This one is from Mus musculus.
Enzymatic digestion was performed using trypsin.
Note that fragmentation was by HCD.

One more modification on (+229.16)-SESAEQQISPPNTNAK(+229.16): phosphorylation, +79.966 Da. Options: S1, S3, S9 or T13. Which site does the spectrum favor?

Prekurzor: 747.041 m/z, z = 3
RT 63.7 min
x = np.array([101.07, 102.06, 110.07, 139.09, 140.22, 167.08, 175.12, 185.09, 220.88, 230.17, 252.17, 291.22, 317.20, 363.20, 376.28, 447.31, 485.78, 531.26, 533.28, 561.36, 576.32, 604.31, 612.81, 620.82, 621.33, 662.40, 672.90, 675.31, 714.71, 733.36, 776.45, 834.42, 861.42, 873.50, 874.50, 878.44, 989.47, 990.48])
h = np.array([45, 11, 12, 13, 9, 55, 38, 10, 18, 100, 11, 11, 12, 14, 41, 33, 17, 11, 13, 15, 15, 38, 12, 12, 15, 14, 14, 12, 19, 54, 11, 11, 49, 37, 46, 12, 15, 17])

S9 is the modified position, so the peptide reads (+229.16)-SESAEQQIS(+79.97)PPNTNAK(+229.16). Looking at y7++ at 485.78, y4 at 662.40 and y6 at 873.50, the match is with S9, not with T13. Evidence: b4 at 604.31, b5 at 733.36 and b6 at 861.42. Fits S9. Does not fit S3. A modification at S9 accounts for b4 at 604.31, b5 at 733.36 and b6 at 861.42, whereas one at S1 does not.

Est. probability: 99%
Ions assigned:
cleaved tag	230.17
b5	733.36
b6	861.42
imm Q	101.07
y1	376.28
b4	604.31
y6	873.50
y2	447.31
b7 isotope	990.48
y7++	485.78
a4	576.32
y3	561.36
b7	989.47
y4	662.40
b3	533.28
b1	317.20
imm E	102.06
y5	776.45